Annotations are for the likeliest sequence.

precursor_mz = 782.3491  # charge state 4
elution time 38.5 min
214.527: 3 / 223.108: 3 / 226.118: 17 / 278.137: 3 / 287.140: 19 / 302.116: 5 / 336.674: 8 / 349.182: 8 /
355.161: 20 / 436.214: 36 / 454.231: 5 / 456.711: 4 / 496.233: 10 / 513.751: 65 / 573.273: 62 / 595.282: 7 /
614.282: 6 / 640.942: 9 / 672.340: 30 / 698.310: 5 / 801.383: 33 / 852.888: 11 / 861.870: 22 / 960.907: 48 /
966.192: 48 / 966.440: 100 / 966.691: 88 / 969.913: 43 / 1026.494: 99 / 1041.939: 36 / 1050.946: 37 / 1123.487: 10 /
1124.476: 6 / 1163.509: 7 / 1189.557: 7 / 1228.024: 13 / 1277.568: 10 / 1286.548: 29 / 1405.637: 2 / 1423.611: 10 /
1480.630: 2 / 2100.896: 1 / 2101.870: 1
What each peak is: 349.18 = y(3), 436.21 = y(4), 573.27 = y(5), 287.14 = y(5)(2+), 672.34 = y(6), 336.67 = y(6)(2+), 801.38 = y(7), 1026.49 = y(9), 513.75 = y(9)(2+), 1189.56 = y(10), 595.28 = y(10)(2+), 614.28 = y(16)(3+), 302.12 = b(2), 1123.49 = b(9), 1286.55 = b(10), 1423.61 = b(11), 1480.63 = b(12), 861.87 = b(14)(2+), 2100.90 = b(17), 1050.95 = b(17)(2+), 1163.51 = b(19)(2+), 1228.02 = b(20)(2+), 1277.57 = b(21)(2+), 278.14 = y(5)-H2O(2+), 456.71 = y(8)-NH3(2+), 960.91 = b(16)-NH3(2+), 1041.94 = b(17)-H2O(2+), 226.12 = internal PQ, 355.16 = internal PQE, 454.23 = internal PQEV
Putative IDs: {"[Acetyl]-MQSFREQSSYHGNQQSYPQEVHSSSR": "99%"}
Mods: acetylation on the N-terminus | Source protein: Transcription factor 20 (Tcf20, Q9EPQ8) | Location: 1-26 | Precursor neutral mass: 3125.367 Da

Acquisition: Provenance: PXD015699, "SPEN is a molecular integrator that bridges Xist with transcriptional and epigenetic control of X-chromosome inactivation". The sample comes from Mus musculus. Conditions of this sample: material: nuclear extract; extract: GFP-trap immunoprecipitate. Protease used: trypsin. Which instrument and fragmentation? Q Exactive HF-X and HCD.